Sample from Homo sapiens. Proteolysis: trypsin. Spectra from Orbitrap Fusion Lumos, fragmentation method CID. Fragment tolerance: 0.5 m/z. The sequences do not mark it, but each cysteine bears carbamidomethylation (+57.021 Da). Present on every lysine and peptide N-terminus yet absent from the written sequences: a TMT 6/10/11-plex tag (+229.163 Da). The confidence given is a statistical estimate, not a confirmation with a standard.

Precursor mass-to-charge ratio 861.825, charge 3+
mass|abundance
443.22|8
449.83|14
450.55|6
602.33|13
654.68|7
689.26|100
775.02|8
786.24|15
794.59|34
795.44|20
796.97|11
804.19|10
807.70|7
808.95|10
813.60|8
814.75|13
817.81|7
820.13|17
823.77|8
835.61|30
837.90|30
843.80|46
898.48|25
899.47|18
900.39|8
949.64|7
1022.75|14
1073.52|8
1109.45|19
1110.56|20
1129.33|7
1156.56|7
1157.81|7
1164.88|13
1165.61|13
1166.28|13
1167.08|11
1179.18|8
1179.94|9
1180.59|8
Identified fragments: b9-H3PO4(2+) 689.26, b11(2+) 843.80, b11-H3PO4(2+) 794.59, y6 898.48, y8 1109.45, y6 isotope 899.47, b10(2+) 786.24, y14(2+) 1022.75, y6(2+) 449.83, b2 443.22, b8(2+) 654.68
Top hit: GRPPAEKLS[Phospho]PNPPNLTK
ID confidence: strong, 90%
Modified residues: phosphorylation on S9
Monoisotopic mass: 2582.4554 Da
Backbone bonds with an ion: 6 of 16
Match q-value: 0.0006
Protein's organism: Homo sapiens
Neutral mass: 2582.453 Da